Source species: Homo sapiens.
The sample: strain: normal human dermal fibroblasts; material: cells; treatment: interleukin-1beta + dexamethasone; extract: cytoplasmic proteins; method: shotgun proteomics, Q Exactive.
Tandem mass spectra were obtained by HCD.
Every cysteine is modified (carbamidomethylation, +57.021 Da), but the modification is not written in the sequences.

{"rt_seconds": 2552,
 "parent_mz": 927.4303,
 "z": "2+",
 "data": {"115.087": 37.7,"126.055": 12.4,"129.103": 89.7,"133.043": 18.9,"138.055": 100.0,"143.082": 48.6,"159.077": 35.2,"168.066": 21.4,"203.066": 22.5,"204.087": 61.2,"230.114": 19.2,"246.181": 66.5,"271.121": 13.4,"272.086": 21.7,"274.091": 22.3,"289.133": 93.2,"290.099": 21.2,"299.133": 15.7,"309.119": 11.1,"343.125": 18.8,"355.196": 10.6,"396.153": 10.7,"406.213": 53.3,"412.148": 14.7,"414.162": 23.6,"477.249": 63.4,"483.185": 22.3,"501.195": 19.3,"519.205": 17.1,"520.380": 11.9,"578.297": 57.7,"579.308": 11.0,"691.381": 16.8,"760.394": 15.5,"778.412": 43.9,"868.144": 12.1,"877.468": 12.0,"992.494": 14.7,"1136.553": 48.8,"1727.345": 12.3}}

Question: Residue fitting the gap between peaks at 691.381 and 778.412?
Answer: The two peaks differ by 87.031; this matches serine (S), residue mass 87.032.

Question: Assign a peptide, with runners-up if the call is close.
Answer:
  AASSDSAQGSDVSLTACKV (0.99)

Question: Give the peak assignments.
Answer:
- a2, 115.087
- imm C(cam), 133.043
- b2, 143.082
- int(AS), 159.077
- int(SD), 203.066
- b3, 230.114
- y2, 246.181
- int(SSD-H2O), 272.086
- int(CK), 289.133
- int(SSD), 290.099
- b4-H2O, 299.133
- y3, 406.213
- b5-H2O, 414.162
- y4, 477.249
- b6-H2O, 501.195
- b6, 519.205
- y5, 578.297
- y6, 691.381
- y7, 778.412
- y11, 1136.553